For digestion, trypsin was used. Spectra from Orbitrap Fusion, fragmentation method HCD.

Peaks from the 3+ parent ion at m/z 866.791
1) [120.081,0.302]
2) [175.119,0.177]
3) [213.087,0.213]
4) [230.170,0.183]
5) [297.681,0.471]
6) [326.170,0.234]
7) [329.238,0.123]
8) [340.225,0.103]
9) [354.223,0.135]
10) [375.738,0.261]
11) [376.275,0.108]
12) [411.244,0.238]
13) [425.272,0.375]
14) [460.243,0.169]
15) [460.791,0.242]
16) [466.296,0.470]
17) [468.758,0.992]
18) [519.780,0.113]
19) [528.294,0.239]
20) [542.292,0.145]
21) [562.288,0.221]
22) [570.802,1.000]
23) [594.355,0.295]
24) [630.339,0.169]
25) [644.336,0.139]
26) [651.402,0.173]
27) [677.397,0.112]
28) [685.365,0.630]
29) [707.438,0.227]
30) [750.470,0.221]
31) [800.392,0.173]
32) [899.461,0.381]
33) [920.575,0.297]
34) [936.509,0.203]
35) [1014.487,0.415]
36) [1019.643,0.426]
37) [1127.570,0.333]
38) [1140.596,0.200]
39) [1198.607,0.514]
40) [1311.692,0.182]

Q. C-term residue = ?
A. The residue is arginine (R).

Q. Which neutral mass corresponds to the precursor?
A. Multiplying (m/z − 1.00728) by 3 gives a neutral mass of 2597.351 Da.

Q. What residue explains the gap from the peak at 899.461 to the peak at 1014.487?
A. A difference of 115.026 is observed; it matches aspartate (D), residue mass 115.027.

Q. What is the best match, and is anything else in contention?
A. [+229.1629]-VHQLNDFGFIALDVDYIYAR
Match confidence: very strong
Close rivals: n/a

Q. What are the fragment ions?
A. 175.119 y1 +R | 685.365 y5 | 800.392 y6 +D | 899.461 y7 +V | 1014.487 y8 +D | 1127.570 y9 +L | 1198.607 y10 +A | 1311.692 y11 +I | 329.238 b1 +[+229.1629]-V | 466.296 b2 +H | 594.355 b3 +Q | 297.681 b3^2 | 707.438 b4 +L | 354.223 b4^2 | 411.244 b5^2 +N | 936.509 b6 +D | 468.758 b6^2 | 542.292 b7^2 +F | 1140.596 b8 +G | 570.802 b8^2 | 644.336 b9^2 +F | 460.243 b6-17^2 | 562.288 b8-17^2 | 120.081 Imm-F | 230.170 intact tag

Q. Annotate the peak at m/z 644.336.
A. The ion at m/z 644.336 is b9^2, corresponding to the first 9 residues (VHQLNDFGF), charge 2+.